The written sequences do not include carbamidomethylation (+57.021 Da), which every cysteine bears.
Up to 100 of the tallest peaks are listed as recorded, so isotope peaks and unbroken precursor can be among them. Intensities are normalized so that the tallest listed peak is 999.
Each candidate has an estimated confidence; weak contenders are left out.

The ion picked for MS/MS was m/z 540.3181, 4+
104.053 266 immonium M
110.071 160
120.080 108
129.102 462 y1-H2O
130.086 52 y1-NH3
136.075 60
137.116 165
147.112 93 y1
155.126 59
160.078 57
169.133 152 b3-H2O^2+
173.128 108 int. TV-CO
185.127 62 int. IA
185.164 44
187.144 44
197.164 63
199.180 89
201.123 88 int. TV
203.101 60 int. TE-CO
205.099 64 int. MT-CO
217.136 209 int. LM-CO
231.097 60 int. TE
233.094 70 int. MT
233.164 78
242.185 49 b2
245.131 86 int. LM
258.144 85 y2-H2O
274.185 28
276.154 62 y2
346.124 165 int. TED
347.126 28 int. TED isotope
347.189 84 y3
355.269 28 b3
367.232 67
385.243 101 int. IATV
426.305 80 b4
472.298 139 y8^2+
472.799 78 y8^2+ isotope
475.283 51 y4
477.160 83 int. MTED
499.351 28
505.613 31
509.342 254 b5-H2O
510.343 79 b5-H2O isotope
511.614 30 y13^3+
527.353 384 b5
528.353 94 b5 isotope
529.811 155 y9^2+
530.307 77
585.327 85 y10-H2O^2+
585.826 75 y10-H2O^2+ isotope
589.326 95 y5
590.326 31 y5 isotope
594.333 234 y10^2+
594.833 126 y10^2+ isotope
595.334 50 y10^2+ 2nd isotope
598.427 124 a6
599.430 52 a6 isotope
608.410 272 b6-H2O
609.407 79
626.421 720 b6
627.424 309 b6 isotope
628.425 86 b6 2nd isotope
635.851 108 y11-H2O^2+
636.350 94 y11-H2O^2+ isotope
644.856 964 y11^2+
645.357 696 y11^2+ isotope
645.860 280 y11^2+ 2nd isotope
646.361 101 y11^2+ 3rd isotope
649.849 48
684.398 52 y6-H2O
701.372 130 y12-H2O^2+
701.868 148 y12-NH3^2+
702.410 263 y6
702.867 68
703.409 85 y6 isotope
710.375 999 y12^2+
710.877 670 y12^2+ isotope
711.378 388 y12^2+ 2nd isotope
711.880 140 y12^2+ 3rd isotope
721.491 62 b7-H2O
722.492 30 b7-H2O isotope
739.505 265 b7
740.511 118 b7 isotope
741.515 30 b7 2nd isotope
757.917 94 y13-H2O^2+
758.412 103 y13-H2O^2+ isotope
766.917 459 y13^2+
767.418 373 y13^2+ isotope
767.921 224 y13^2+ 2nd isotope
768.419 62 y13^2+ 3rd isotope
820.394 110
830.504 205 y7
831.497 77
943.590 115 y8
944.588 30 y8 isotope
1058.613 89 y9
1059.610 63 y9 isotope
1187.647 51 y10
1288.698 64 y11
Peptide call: KIIATVLMTEDIKLNKAEK
ID confidence: very high
Theoretical neutral mass: 2157.2443 Da
Precursor mass error: -0.5 ppm
Share of listed intensity explained: 90%
Cleavages seen: 17 of 18
From protein: Eukaryotic translation initiation factor 4 gamma 1 (EIF4G1, Q04637)
Protein's organism: Homo sapiens

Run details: The sample was obtained from Homo sapiens. Digestion protease: trypsin. MS2 fragmentation method: HCD.